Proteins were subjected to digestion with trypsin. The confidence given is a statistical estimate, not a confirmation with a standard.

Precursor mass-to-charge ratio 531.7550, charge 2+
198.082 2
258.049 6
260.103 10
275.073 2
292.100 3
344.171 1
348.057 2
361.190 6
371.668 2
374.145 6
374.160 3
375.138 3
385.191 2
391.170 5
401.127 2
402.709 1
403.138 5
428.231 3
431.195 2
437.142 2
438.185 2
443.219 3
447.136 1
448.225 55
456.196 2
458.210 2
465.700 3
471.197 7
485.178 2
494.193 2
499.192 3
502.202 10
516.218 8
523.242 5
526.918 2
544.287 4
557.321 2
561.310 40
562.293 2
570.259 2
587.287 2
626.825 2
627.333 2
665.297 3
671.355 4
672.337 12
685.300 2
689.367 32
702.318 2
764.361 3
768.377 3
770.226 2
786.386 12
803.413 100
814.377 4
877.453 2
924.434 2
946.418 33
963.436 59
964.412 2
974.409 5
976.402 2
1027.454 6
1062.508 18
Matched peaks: y2 = 361.190; y3 = 448.225; y4 = 561.310; y5 = 689.367; y6 = 803.413; y7 = 963.436; b2 = 260.103; b3 = 374.145; b4 = 502.202; b6 = 702.318; y2-NH3 = 344.171; y3-NH3 = 431.195; y4-NH3 = 544.287; y5-H2O = 671.355; y5-NH3 = 672.337; y6-NH3 = 786.386; y7-NH3 = 946.418; b4-NH3 = 485.178; prec-NH3^2 = 523.242; prec = 1062.508; internal C[Carbamidomethyl]NQ = 403.138; internal NQLS = 443.219; internal C[Carbamidomethyl]NQL = 516.218
Candidate sequences: {"VC[Carbamidomethyl]NQLSWR": "99%"}
PTMs: carbamidomethylation on C2
Chemical formula: C45H71N15O13S
Error: -11.5 ppm
Explained intensity: 80%
Cleavages seen: 6 of 7
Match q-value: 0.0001
Order taken from the database: W7-R8